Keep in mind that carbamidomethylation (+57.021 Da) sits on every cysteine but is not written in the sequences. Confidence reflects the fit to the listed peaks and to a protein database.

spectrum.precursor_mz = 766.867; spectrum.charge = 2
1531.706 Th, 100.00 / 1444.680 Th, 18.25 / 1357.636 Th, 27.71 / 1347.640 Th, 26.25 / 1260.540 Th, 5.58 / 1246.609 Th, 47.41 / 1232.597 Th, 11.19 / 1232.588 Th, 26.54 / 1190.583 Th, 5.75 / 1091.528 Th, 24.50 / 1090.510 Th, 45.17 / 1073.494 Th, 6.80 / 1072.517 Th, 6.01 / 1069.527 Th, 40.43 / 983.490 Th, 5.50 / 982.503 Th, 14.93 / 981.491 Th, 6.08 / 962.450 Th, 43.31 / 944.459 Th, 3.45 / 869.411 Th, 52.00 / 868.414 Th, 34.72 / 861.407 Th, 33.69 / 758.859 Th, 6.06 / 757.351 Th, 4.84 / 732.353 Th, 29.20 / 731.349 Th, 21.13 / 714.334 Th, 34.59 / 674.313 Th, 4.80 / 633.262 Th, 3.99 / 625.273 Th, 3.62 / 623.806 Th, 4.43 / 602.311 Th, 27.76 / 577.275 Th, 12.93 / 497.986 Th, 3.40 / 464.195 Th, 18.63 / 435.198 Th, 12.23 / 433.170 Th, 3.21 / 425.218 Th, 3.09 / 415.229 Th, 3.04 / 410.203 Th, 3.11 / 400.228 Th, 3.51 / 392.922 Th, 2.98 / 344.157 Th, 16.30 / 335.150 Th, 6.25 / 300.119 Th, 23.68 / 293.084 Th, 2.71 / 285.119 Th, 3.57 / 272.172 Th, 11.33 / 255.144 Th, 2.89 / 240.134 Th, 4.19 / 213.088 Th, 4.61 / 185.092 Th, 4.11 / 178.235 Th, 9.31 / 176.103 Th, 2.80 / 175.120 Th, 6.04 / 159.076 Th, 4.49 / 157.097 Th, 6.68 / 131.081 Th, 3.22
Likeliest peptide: SAQGVQTFHIECR
Estimated confidence: 0.99
Molecular formula: C64H101N21O21S
Theoretical neutral mass: 1531.7202 Da
Bonds covered: 11 of 12
Order taken from the database: S1-A2
Annotated peaks:
| m/z | ion |
|---|---|
| 175.120 | y1 |
| 335.150 | y2 |
| 464.195 | y3 |
| 577.275 | y4 |
| 714.334 | y5 |
| 861.407 | y6 |
| 962.450 | y7 |
| 1090.510 | y8 |
| 1246.609 | y10 |
| 623.806 | y10++ |
| 159.076 | b2 |
| 344.157 | b4 |
| 1069.527 | b10 |
| 944.459 | y7-H2O |
| 1072.517 | y8-H2O |
| 1073.494 | y8-NH3 |
| 1357.636 | y11-NH3 |
| 425.218 | b5-H2O |
| 131.081 | a2 |
| 157.097 | internal-GV |

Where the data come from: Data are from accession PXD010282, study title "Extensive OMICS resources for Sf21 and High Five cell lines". Species listed for the study: Spodoptera frugiperda and Trichoplusia ni. The sample was digested using trypsin. Charge deconvolution was applied to those fragments whose charge was readable.